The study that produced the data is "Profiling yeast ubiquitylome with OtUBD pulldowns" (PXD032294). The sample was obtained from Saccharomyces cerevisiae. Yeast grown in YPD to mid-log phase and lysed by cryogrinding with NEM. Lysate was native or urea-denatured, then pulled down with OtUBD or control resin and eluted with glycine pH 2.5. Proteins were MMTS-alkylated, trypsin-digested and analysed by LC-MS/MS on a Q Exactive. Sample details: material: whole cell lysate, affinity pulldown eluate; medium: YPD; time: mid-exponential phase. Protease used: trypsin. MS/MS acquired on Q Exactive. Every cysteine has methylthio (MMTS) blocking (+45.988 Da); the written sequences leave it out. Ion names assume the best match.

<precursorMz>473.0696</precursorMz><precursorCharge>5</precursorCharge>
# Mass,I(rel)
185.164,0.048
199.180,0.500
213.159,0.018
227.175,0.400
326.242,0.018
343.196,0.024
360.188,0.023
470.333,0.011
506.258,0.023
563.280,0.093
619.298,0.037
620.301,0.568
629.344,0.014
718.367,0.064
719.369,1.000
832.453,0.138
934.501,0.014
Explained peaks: nothing assigned
Likeliest peptide: unassigned
Precursor neutral mass: 2360.312 Da